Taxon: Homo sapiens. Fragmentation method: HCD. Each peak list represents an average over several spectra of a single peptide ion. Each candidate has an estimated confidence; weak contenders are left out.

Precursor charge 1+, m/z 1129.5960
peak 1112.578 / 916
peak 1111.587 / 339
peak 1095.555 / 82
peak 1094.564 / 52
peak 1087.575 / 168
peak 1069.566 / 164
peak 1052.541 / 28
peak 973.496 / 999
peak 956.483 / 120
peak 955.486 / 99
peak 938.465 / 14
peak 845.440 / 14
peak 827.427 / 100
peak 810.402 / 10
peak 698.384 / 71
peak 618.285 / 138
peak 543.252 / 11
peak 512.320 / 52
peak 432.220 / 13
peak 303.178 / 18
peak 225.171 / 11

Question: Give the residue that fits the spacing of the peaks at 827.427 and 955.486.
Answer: The difference is 128.059, which corresponds to glutamine (Q), residue mass 128.059.

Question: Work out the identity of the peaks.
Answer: 303.178 = y2 +QR; 432.220 = y3 +E; 618.285 = y5 +GE; 973.496 = y8 +LLE; 512.320 = b4; 698.384 = b6 +GE; 827.427 = b7 +E; 955.486 = b8 +Q; 543.252 = y4-H2O; 810.402 = b7-NH3; 938.465 = b8-NH3; 1111.587 = prec-H2O; 1112.578 = prec-NH3; 956.483 = b8 13C

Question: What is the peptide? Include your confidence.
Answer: {"RLLEGEEQR": "very strong, 99%"}

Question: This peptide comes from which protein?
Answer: Keratin, type II cuticular Hb3 (KRT83, P78385), residues 413 to 421 (not unique: other genes encoding it, 2).

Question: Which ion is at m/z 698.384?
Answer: The peak at m/z 698.384 is assigned to b6, which represents the first 6 residues (RLLEGE), charge 1+.

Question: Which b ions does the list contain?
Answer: b4, b6, b7 and b8.